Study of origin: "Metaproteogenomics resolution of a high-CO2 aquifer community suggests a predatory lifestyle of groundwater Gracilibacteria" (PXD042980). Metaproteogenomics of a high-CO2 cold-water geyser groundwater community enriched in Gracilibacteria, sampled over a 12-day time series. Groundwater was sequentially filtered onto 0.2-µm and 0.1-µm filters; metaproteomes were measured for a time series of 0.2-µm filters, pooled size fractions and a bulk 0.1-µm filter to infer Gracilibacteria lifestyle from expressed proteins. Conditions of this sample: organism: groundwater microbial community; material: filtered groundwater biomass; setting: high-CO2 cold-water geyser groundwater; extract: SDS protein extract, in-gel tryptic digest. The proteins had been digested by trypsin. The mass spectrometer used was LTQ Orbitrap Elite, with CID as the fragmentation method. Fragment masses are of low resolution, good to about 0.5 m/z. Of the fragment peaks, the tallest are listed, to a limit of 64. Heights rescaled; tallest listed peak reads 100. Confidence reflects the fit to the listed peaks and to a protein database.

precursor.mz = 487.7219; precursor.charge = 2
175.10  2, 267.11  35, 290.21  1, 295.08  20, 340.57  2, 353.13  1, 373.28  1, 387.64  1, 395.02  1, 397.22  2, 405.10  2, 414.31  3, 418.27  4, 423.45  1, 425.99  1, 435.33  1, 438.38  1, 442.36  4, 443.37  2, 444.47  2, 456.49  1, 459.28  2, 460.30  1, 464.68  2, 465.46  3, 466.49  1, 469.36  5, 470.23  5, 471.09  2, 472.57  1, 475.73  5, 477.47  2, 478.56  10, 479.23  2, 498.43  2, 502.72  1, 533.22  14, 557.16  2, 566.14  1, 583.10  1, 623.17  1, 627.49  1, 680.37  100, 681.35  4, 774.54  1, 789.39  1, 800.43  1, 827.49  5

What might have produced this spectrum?
1) FFFDQDR	very strong, 98%

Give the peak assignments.
- a2 or y4²⁺, 267.11
- b2, 295.08
- y5²⁺, 340.57
- y3, 418.27
- b3, 442.36
- p-H2O²⁺, 478.56
- y4, 533.22
- b4, 557.16
- y5, 680.37
- y5 M+1, 681.35
- y6, 827.49

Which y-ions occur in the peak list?
y3, y4, y5 and y6.